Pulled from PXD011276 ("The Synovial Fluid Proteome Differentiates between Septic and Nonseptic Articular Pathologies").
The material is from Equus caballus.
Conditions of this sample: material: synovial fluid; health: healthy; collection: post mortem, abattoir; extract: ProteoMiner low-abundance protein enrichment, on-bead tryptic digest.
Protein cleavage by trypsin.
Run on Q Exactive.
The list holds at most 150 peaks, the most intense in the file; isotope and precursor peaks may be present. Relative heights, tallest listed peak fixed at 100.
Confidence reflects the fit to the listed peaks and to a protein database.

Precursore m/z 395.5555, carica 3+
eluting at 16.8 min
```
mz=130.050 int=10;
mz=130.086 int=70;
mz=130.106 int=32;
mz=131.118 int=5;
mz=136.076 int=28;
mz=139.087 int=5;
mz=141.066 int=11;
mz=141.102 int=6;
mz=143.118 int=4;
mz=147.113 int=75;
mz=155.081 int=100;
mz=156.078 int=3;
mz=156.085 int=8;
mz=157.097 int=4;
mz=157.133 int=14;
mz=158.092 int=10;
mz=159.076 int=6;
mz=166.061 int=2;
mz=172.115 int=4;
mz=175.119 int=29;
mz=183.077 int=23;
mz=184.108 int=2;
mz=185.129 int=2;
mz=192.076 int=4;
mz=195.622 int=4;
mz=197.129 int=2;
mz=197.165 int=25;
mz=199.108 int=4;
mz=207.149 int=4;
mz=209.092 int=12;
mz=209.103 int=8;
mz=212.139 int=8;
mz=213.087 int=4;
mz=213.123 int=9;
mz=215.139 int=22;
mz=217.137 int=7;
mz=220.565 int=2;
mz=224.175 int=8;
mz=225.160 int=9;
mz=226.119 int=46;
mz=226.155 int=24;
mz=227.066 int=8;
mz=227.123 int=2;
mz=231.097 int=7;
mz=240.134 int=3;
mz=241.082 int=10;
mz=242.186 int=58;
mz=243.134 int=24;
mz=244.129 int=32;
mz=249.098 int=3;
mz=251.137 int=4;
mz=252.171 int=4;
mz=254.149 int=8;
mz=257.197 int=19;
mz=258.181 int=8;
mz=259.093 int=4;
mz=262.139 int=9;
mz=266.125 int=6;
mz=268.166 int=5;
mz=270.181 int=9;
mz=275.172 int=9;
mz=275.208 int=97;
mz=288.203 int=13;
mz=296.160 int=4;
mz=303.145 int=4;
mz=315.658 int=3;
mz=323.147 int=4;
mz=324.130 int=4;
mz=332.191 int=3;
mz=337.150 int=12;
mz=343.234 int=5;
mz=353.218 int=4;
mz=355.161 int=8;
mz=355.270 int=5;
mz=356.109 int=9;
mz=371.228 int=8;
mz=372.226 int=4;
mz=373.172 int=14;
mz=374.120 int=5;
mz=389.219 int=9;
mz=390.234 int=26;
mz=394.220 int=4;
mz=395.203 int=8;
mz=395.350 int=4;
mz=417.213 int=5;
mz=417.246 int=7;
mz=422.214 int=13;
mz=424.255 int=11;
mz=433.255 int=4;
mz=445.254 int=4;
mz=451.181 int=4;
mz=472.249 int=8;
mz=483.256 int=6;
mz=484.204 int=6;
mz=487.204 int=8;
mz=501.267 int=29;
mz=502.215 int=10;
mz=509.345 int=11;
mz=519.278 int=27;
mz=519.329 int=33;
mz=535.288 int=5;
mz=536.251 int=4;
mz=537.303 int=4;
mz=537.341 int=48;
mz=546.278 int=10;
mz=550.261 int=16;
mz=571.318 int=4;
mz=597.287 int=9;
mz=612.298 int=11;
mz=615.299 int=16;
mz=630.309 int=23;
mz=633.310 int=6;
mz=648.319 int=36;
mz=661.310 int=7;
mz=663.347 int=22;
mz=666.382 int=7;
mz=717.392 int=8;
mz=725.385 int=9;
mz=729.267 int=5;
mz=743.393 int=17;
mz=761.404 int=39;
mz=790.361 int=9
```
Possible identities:
1) [Gln->pyro-Glu]-QLAKLEEDKK (low)
2) [Gln->pyro-Glu]-QLAKELEDKK (very low)
The order of two neighbouring residues is in doubt.
Measured neutral mass: 1183.645 Da
Explained peaks, taking the likeliest candidate: 147.113 = y1+, 275.208 = y2+, 390.234 = y3+, 195.622 = y3++, 519.278 = y4+, 648.319 = y5+, 761.404 = y6+, 445.254 = y7++, 296.160 = b3+, 424.255 = b4+, 537.341 = b5+, 666.382 = b6+, 130.086 = y1-NH3+, 257.197 = y2-H2O+, 258.181 = y2-NH3+, 372.226 = y3-H2O+, 501.267 = y4-H2O+, 251.137 = y4-H2O++, 630.309 = y5-H2O+, 315.658 = y5-H2O++, 743.393 = y6-H2O+, 519.329 = b5-H2O+, 197.129 = a2+, 268.166 = a3+, 509.345 = a5+, 353.218 = internal KLE-H2O, 355.161 = internal EDK-H2O, 356.109 = internal EED-H2O, 371.228 = internal KLE, 373.172 = internal EDK, 374.120 = internal EED, 487.204 = internal LEED, 502.215 = internal EEDK